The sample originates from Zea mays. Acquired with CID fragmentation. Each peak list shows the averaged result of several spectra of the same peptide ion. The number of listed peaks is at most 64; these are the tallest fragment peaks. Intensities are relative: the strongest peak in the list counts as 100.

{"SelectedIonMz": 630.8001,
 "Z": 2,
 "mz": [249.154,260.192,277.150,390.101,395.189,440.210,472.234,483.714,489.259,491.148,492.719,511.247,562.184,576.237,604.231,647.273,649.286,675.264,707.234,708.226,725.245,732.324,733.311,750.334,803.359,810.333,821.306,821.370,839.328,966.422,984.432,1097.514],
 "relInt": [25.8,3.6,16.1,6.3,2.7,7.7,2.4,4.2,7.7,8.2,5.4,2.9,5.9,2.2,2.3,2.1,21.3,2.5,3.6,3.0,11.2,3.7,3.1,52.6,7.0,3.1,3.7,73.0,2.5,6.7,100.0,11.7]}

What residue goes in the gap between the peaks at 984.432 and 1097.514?
The two peaks differ by 113.082; this matches leucine or isoleucine (L/I), residue mass 113.084.

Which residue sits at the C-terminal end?
Lysine (K)

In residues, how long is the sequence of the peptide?
A total of 10 residues.

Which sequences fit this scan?
1. YLYATC[Carbamidomethyl]NDLK | confident

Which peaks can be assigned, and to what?
260.192 (y2); 489.259 (y4); 649.286 (y5); 750.334 (y6); 821.370 (y7); 984.432 (y8); 492.719 (y8^2); 1097.514 (y9); 277.150 (b2); 440.210 (b3); 511.247 (b4); 472.234 (y4-NH3); 732.324 (y6-H2O); 733.311 (y6-NH3); 803.359 (y7-H2O); 966.422 (y8-H2O); 483.714 (y8-H2O^2); 249.154 (a2); 390.101 (int. C[Carbamidomethyl]ND); 491.148 (int. TC[Carbamidomethyl]ND)

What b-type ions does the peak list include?
b2, b3 and b4.

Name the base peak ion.
It is y8 at m/z 984.432: the last 8 residues (YATCNDLK), charge 1+.

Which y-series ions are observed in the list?
y2, y4, y5, y6, y7, y8 and y9.

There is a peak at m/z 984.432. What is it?
Ion y8 is the peak at m/z 984.432: the last 8 residues (YATCNDLK), charge 1+.